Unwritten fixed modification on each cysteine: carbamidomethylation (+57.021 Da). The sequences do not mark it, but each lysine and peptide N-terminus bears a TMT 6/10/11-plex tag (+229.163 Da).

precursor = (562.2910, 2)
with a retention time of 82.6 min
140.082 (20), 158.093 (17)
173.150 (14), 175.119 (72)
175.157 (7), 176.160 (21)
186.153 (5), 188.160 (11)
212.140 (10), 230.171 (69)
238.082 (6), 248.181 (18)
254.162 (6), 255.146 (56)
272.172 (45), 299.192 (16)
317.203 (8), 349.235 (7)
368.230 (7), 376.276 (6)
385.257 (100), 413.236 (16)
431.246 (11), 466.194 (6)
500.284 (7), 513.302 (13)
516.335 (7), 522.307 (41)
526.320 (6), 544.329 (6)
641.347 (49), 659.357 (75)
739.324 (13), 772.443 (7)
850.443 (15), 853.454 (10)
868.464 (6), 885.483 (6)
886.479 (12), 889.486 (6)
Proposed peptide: S(ph)NIDIPR
P(correct): 99%
Other candidates: nothing close
Molecular formula: C42[13C]4H80N12[15N]O17P
Error: +3.3 ppm
Explained intensity: 57%
Bonds covered: 4 of 6
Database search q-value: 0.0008
Measured neutral mass: 1122.567 Da
Order not fixed by the main ion series: S1-I3
Matched peaks:
- 175.119: y1
- 272.172: y2
- 385.257: y3
- 500.284: y4
- 739.324: b4
- 158.093: y1-NH3
- 254.162: y2-H2O
- 255.146: y2-NH3
- 368.230: y3-NH3
- 413.236: b2-H3PO4
- 526.320: b3-H3PO4
- 641.347: b4-H3PO4
- 513.302: parent-H3PO4^2
- 230.171: tag ion

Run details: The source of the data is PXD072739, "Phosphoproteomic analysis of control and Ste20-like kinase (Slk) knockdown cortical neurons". The origin of the sample is Mus musculus. Recorded for this sample: material: cultured cortical neurons; time: 14-15 days in vitro; medium: Basal Medium Eagle with B-27, FBS, glucose, L-glutamine; extract: phosphopeptide enrichment; mixed conditions: control vector (channels 126-128C) and Slk knockdown shRNA (channels 129N-131). Digested with trypsin. Acquired on Q Exactive with HCD.